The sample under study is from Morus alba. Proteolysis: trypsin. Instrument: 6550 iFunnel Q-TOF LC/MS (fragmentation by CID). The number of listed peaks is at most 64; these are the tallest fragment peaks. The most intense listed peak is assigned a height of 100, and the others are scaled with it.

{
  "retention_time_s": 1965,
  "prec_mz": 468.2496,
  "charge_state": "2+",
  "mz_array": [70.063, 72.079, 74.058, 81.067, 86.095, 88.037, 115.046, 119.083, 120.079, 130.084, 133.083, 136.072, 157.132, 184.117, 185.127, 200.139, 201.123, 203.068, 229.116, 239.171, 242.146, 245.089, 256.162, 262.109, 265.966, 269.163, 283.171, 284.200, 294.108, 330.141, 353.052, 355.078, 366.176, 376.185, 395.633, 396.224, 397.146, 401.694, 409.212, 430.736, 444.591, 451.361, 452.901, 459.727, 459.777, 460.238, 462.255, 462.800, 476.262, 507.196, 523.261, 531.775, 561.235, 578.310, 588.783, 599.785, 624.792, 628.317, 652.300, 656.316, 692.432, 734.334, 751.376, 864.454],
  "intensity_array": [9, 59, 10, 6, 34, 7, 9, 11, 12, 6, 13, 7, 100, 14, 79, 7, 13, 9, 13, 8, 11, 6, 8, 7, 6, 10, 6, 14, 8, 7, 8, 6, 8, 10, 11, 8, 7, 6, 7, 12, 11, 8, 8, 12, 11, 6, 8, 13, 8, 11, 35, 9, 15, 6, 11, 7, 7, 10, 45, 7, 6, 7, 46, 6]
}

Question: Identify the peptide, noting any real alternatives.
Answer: {"ALVENSFR": "98%"}

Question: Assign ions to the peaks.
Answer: 72.079 imm V; 86.095 imm L/I; 120.079 imm F; 157.132 a2; 185.127 b2; 201.123 internal-VE-CO; 229.116 internal-VE; 284.200 b3; 376.185 y6^2; 409.212 y3; 459.727 p-NH3^2; 523.261 y4; 652.300 y5; 734.334 y6-NH3; 751.376 y6; 864.454 y7

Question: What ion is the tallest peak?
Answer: The signal at m/z 157.132 corresponds to a2, namely the first 2 residues (AL), charge 1+, minus CO.

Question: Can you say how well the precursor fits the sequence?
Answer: Theoretical m/z = 468.2509, thus error = -2.8 ppm.

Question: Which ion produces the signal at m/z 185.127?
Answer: The identity of the m/z 185.127 peak is b2: the first 2 residues (AL), charge 1+.

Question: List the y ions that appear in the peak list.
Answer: y3, y4, y5, y6 and y7.